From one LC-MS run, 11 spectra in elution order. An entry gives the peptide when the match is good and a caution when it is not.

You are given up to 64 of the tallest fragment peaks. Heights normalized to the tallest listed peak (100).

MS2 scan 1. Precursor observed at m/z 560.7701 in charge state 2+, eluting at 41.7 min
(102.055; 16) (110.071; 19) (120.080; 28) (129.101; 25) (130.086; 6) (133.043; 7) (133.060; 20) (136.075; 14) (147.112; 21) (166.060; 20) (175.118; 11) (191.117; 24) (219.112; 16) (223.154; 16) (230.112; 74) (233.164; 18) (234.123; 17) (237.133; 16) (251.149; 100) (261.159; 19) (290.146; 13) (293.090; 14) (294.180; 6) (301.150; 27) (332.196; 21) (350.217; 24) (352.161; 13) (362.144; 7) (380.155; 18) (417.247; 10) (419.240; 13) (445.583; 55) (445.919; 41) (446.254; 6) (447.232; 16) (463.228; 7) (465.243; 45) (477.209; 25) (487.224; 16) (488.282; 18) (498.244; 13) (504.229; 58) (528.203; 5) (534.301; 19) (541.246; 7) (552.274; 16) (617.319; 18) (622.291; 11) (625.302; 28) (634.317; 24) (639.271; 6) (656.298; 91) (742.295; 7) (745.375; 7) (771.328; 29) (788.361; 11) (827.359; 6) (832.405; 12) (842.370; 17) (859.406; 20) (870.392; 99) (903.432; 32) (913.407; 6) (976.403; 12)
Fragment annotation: y1 +K (147.112), y2 +F (294.180), y5 +PE(na)N (656.298), y6 +D (771.328), y7 +V (870.392), y8²⁺ +H (504.229), b2 +LH (251.149), b3 +V (350.217), b4 +D (465.243), b7 +PE(na)N (827.359), y1-H2O (129.101), y1-NH3 (130.086), y5-NH3 (639.271), b4-H2O (447.232), a2 (223.154), internal HV (237.133), internal HVD (352.161), imm. H (110.071), imm. F (120.080)
Proposed sequence: LHVDPENFK plus a sodium ion in place of a proton (+21.982 Da), site not determined - high, 90%
Neutral mass: 1119.526 Da

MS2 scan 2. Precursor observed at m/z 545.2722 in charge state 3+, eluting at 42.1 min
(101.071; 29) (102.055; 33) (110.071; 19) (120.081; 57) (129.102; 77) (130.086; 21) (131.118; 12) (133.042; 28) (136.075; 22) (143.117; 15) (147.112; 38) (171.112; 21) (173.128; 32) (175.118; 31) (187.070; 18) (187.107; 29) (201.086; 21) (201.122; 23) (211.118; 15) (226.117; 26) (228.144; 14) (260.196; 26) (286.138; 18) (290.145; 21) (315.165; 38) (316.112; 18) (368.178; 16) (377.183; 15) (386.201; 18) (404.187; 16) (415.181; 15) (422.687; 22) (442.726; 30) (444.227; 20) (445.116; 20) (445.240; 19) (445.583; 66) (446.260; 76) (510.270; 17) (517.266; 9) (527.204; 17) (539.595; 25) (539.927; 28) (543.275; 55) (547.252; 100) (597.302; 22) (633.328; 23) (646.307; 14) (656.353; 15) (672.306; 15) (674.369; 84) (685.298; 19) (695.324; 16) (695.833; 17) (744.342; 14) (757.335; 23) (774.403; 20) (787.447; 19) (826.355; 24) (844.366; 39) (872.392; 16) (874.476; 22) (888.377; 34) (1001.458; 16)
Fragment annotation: y1 +K (147.112), y5 (672.306), y7 +SE (888.377), y8 +L (1001.458), b6 (633.328), b13²⁺ (744.342), y1-H2O (129.102), y1-NH3 (130.086), imm. Q (101.071), imm. E (102.055), imm. H (110.071), imm. F (120.081), imm. C(cam) (133.042)
Proposed sequence: KGTFAQLSELHC(cam)DK - low, 50%; alternatively something else - low, 50%
Neutral mass: 1632.795 Da

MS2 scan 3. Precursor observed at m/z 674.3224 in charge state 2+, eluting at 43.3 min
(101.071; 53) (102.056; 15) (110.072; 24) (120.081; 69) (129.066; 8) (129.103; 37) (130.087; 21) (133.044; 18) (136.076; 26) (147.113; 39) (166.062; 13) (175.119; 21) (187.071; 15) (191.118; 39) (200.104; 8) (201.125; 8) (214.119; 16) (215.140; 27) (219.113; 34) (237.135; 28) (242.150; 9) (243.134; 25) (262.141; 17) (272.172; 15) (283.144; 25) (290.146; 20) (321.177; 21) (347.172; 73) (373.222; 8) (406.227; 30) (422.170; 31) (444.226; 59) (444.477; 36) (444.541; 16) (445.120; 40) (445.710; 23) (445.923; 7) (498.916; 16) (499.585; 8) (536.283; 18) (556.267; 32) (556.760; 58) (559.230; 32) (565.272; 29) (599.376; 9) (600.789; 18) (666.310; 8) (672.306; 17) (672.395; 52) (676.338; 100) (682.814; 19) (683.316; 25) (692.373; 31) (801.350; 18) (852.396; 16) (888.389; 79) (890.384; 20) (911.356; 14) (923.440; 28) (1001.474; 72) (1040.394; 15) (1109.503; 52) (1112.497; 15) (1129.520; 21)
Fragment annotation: y1 +K (147.113), y2 +D (262.141), y3 +C(cam) (422.170), y4 +H (559.230), y6 +EL (801.350), y7 +S (888.389), y8 +L (1001.474), y9²⁺ +Q (565.272), y10²⁺ +A (600.789), b2 +FA (219.113), b3 +Q (347.172), b6 +LSE (676.338), y1-H2O (129.103), y1-NH3 (130.087), y9-NH3 (1112.497), y9-H2O²⁺ (556.267), y9-NH3²⁺ (556.760), a2 (191.118), internal AQ (200.104), internal LS (201.125), internal EL-CO (215.140), internal QL (242.150), internal EL (243.134), imm. Q (101.071), imm. E (102.056), imm. H (110.072), imm. F (120.081), imm. C(cam) (133.044)
Proposed sequence: FAQLSELHC(cam)DK - very high, 99%
Modifications: carbamidomethylation on C9
Calculated monoisotopic mass: 1346.6289 Da
Neutral mass: 1346.630 Da
Cleavage: one end was not made by the enzyme
Stretches of unproven order: none

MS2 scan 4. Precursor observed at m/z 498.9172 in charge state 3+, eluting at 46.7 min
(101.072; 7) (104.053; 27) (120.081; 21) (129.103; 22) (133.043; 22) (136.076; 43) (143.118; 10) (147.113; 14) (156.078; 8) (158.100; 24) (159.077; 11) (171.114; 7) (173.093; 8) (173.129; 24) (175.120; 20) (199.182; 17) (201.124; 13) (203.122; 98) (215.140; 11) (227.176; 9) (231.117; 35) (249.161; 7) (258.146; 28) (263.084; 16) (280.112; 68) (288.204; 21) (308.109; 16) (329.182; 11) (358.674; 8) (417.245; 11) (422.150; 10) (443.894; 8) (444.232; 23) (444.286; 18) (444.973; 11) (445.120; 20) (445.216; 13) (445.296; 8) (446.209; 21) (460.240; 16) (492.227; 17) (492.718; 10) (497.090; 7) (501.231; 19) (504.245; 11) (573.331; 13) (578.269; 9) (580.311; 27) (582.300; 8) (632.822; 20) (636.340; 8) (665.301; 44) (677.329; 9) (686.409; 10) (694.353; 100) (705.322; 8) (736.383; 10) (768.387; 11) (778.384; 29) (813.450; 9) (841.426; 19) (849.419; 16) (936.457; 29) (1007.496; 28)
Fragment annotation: y4 (578.269), y5 +S (665.301), y6 +L (778.384), y7 +A (849.419), y8 +S (936.457), y9 +A (1007.496), y9²⁺ (504.245), y11²⁺ +GV (582.300), y12²⁺ +T (632.822), b2 +MV (231.117), a2 (203.122), internal VTG (258.146), internal TGVA (329.182), imm. M (104.053), imm. Y (136.076)
Proposed sequence: MVTGVASALSSRYH(ox) - low, 50%; alternatively something else - low, 50%
Neutral mass: 1493.730 Da

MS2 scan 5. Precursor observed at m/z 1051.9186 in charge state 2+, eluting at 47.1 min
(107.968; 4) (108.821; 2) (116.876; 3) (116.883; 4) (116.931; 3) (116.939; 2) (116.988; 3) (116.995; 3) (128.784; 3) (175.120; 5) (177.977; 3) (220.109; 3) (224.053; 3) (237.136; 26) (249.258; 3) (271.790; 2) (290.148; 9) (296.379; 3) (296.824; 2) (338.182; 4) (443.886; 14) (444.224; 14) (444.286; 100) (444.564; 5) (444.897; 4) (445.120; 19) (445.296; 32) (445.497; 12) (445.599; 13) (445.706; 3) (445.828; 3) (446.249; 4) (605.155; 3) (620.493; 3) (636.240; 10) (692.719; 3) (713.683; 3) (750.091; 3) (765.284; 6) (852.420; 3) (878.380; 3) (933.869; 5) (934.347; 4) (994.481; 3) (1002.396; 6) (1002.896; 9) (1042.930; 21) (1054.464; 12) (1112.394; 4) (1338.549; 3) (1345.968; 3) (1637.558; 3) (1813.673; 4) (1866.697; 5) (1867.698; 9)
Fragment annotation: y1 +R (175.120), y2 +D (290.148), y5 +C(cam)AD (636.240), y6 +E (765.284), y7 +L (878.380), y15 (1866.697), y15²⁺ (933.869), y16²⁺ +H (1002.396), b2 +VH (237.136), b3 +T (338.182), b9 (1112.394), b11 +LL (1338.549), b15 (1813.673), precursor-H2O²⁺ (1042.930), y16²⁺ iso1 (1002.896), y15 iso1 (1867.698)
Proposed sequence: VHTEC(cam)C(cam)H(ox)GDLLEC(cam)ADDR - moderate, 70%; alternatively something else - very low, 30%
Neutral mass: 2101.823 Da

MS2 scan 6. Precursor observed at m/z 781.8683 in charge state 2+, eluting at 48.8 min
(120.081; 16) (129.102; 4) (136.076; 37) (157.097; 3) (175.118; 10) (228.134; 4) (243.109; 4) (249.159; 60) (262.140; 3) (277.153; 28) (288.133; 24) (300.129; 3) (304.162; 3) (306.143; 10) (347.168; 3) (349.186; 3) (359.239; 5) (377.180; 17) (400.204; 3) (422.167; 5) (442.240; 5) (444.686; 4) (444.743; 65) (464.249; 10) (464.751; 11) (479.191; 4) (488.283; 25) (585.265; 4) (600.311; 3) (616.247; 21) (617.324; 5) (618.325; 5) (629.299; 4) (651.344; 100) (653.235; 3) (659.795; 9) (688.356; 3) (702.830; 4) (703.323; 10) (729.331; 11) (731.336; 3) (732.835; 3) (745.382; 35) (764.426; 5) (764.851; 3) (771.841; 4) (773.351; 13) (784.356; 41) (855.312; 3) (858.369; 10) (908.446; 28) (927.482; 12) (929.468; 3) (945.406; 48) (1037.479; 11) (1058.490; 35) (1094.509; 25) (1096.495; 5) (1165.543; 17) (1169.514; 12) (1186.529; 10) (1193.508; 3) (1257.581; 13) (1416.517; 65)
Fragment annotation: y2 +DK (262.140), y3 +C(cam) (422.167), y4 +H(cam) (616.247), y5 +L (729.331), y6 +E (858.369), y7 +S (945.406), y8 +L (1058.490), y10 +AQ (1257.581), y10²⁺ (629.299), y11²⁺ +F (702.830), b3 +GTF (306.143), b4 +A (377.180), b6 +QL (618.325), y1-H2O (129.102), y9-NH3 (1169.514), y9-NH3²⁺ (585.265), b3-H2O (288.133), b6-H2O (600.311), b9-H2O (929.468), a4 (349.186), precursor-NH3²⁺ (773.351), internal FAQ (347.168), imm. F (120.081)
Proposed sequence: GTFAQLSELH(cam)C(cam)DK - moderate, 75%; alternatively something else - very low, 25%
Neutral mass: 1561.722 Da

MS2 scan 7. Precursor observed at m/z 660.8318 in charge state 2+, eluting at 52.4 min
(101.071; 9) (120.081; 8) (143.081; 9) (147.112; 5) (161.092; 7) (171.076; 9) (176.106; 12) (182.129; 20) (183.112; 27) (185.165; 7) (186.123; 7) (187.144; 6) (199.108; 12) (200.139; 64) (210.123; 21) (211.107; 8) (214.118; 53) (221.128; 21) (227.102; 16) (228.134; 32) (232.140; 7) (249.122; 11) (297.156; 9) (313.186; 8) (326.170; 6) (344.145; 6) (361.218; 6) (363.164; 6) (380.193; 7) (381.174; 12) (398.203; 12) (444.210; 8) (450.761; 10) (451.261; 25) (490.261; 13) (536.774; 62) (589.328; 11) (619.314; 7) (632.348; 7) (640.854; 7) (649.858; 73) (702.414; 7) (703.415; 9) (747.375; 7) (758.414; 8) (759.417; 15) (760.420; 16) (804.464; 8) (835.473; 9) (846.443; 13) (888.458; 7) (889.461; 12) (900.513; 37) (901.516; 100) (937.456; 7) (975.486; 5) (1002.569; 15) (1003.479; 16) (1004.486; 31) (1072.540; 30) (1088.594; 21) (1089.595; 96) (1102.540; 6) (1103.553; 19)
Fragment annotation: y1 +K (147.112), y5 (619.314), y6 +Q (747.375), y7 +V (846.443), y8 +E (975.486), y9 +P (1072.540), y9²⁺ (536.774), b2 +FT (249.122), a2 (221.128), imm. Q (101.071), imm. F (120.081)
Proposed sequence: FTPEVQASWQK - high, 90%
Modifications: none
Calculated monoisotopic mass: 1319.6510 Da
Neutral mass: 1319.649 Da
Cleavage: one end was not made by the enzyme
Stretches of unproven order: F1-T2, A7-Q10

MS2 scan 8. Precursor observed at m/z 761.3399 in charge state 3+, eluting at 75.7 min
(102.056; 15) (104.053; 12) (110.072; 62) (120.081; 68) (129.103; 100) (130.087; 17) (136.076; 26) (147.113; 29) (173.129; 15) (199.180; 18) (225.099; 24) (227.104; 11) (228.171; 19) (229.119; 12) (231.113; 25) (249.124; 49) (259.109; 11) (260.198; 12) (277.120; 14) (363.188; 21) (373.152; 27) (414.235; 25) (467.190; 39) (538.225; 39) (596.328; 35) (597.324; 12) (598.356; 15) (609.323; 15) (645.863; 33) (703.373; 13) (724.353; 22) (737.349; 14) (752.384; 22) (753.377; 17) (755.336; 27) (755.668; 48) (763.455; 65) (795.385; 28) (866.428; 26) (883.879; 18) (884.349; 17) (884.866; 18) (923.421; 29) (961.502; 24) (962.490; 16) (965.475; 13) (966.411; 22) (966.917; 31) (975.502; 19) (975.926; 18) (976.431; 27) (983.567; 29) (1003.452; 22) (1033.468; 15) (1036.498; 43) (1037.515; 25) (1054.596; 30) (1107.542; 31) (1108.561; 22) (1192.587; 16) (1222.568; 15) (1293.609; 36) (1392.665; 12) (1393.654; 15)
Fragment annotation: y1 +K (147.113), y3 +SE (363.188), y6 +C(cam)TL (737.349), y9 +ADI (1036.498), y17²⁺ (1003.452), b2 +EF (277.120), y1-H2O (129.103), y1-NH3 (130.087), b2-H2O (259.109), b3-H2O (373.152), a1 (102.056), a2 (249.124), precursor-H2O³⁺ (755.336), precursor-NH3³⁺ (755.668), imm. H (110.072), imm. F (120.081)
Proposed sequence: EFNAETFTFHADIC(cam)TLSEK with a sodium ion in place of a proton (+21.982 Da); the site is not settled - low, 40%; alternatively something else - low, 60%
Neutral mass: 2280.998 Da

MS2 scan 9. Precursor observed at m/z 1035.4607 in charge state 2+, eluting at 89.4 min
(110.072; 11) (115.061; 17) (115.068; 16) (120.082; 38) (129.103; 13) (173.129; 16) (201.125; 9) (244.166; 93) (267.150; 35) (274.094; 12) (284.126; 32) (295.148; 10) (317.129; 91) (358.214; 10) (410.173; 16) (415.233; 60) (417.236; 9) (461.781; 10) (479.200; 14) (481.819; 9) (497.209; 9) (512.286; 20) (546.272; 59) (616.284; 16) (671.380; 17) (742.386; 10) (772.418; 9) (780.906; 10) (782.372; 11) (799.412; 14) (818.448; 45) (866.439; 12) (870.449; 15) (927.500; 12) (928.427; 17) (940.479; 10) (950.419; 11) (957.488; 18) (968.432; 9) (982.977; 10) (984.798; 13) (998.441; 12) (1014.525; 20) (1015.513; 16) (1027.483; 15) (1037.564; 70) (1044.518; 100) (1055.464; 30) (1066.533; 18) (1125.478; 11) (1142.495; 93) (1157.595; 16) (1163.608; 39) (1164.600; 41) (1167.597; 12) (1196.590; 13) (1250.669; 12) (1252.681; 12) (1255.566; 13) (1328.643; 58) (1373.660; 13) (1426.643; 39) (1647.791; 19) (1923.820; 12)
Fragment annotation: y2 +PK (244.166), y3 +N (358.214), y4 +G (415.233), y5 +M (546.272), y9 (968.432), y10 +S (1055.464), y11 +S (1142.495), y12 +L (1255.566), y14 +GN (1426.643), b2 +FF (295.148), b3 +D (410.173), b4 +S (497.209), b8 (928.427), b18 (1923.820), y1-H2O (129.103), y8-H3PO4 (799.412), y9-H3PO4 (870.449), y9-H2O (950.419), y10-H3PO4 (957.488), y11-H3PO4 (1044.518), y11-NH3 (1125.478), y12-H3PO4 (1157.595), b4-H2O (479.200), b9-NH3 (998.441), a2 (267.150), internal LS-CO (173.129), internal LS (201.125), imm. F (120.082)
Proposed sequence: FFDSFGNLSSAS(ph)AIMGNPK - high, 95%
Modifications: phosphorylation on S12
Calculated monoisotopic mass: 2068.8965 Da
Neutral mass: 2068.907 Da
Stretches of unproven order: G6-N7, A11-I14

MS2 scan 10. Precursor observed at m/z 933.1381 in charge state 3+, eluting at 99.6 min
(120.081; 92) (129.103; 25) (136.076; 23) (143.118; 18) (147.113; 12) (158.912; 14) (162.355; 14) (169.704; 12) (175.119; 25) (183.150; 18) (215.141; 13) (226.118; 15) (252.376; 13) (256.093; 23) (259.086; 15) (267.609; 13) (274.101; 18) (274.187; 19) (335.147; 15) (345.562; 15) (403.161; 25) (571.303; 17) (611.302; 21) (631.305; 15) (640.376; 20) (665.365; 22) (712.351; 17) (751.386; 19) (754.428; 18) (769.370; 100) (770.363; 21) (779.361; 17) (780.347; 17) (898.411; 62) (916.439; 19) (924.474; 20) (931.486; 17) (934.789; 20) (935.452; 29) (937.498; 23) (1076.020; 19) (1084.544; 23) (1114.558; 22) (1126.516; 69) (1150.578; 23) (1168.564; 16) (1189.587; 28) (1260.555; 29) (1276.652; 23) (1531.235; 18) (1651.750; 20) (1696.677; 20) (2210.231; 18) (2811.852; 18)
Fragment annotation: y1 +R (175.119), y2 +C(cam) (335.147), y4 +YL (611.302), y5 +T (712.351), y6 +G (769.370), y7 +E (898.411), y9 +DL (1126.516), b3 +DGT (274.101), b6 +FPL (631.305), b11 (1114.558), b3-H2O (256.093), b4-H2O (403.161), b21-H2O²⁺ (1084.544), imm. F (120.081), imm. Y (136.076)
Proposed sequence: DGTFPLPIGESVTVTRDLEGTYLC(cam)R via the M+1 peak - high, 90%
Modifications: carbamidomethylation on C24
Calculated monoisotopic mass: 2795.3800 Da
Neutral mass: 2796.392 Da (M+1 peak)
Stretches of unproven order: D1-T3, F4-L6, P7-S11, V12-R16, D17-L18, Y22-L23

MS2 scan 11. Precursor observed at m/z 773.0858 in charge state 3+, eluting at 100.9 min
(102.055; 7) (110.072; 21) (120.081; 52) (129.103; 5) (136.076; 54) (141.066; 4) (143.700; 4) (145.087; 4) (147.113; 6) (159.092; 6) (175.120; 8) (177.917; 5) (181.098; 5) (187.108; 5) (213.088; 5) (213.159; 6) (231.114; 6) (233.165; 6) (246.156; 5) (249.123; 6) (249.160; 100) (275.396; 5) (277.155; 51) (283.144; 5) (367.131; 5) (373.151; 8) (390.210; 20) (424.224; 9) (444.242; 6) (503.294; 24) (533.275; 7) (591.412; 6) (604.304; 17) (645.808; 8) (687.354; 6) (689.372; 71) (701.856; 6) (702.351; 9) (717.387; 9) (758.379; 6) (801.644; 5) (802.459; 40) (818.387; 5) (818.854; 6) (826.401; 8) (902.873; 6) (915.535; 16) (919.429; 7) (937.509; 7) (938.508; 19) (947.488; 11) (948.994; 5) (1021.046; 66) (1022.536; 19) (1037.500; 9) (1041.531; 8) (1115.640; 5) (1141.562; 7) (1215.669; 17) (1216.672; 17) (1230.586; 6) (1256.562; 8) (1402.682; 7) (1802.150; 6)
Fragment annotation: y1 +R (175.120), y3 +SQ (390.210), y4 +L (503.294), y5 +W (689.372), y6 +I (802.459), y7 +L (915.535), y10 +TQA (1215.669), y17²⁺ (1021.046), b2 +YI (277.155), b3 +F (424.224), b12 (1402.682), b12²⁺ (701.856), y16-H2O²⁺ (938.508), a2 (249.160), imm. E (102.055), imm. H (110.072), imm. F (120.081), imm. Y (136.076), imm. W (159.092), b12²⁺ iso1 (702.351), y10 iso1 (1216.672)
Proposed sequence: YIFIDEAHITQALIWLSQR - very high, 99%
Modifications: none
Calculated monoisotopic mass: 2316.2267 Da
Neutral mass: 2316.236 Da
Cleavage: one end was not made by the enzyme
Stretches of unproven order: Y1-I2, I4-I9, T10-A12, S17-Q18

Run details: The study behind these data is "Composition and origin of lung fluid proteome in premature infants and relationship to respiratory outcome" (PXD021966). The sample was sourced from Homo sapiens. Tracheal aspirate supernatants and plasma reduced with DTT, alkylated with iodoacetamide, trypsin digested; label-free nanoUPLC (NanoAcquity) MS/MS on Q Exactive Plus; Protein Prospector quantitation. The sample: material: tracheal aspirate; clinical group: intubated premature infant with lung injury. Cleaved with trypsin. The fragmentation method was HCD.